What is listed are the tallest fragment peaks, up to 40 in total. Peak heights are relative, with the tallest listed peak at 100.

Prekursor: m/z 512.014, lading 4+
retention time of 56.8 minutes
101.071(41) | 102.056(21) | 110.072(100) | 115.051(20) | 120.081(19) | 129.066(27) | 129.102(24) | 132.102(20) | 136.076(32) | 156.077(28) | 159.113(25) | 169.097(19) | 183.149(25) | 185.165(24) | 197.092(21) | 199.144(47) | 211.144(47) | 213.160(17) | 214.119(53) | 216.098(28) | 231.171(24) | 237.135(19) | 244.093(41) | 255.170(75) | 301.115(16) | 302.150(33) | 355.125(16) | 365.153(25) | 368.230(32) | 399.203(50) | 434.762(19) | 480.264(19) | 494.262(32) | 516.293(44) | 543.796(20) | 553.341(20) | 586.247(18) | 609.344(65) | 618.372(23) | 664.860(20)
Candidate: VNEGADGGQSVYHIHLHVL, probability 99%
Modified residues: none
Formula: C90H137N27O28
Calculated mass: 2044.0126 Da
Matched intensity: 49%
Backbone bonds with an ion: 9 of 18
Source protein: Adenosine 5'-monophosphoramidase HINT1 (Hint1, P70349)
Position in protein: 98-116
Neutral mass: 2044.027 Da
Explained peaks:
101.071(41) (Q immonium) | 102.056(21) (E immonium) | 110.072(100) (H immonium) | 115.051(20) (none) | 120.081(19) (none) | 129.066(27) (none) | 129.102(24) (none) | 132.102(20) (y1) | 136.076(32) (Y immonium) | 156.077(28) (none) | 159.113(25) (none) | 169.097(19) (none) | 183.149(25) (none) | 185.165(24) (none) | 197.092(21) (b2-NH3) | 199.144(47) (none) | 211.144(47) (none) | 213.160(17) (y2-H2O) | 214.119(53) (b2) | 216.098(28) (none) | 231.171(24) (y2) | 237.135(19) (none) | 244.093(41) (internal GAD) | 255.170(75) (none) | 301.115(16) (internal NEG) | 302.150(33) (none) | 355.125(16) (none) | 365.153(25) (none) | 368.230(32) (y3) | 399.203(50) (none) | 434.762(19) (y7++) | 480.264(19) (none) | 494.262(32) (none) | 516.293(44) (y8++) | 543.796(20) (none) | 553.341(20) (none) | 586.247(18) (b6) | 609.344(65) (y10++) | 618.372(23) (y5) | 664.860(20) (y11-NH3++)

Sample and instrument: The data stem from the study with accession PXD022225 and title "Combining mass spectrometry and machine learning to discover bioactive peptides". Species of origin: Mus musculus. Sample details: material: brain; strain: C57BL/KS; genotype: Lepr db/+; health: lean control; time: age 15 weeks. The workflow contained no protease digestion step. The method of fragmentation was HCD.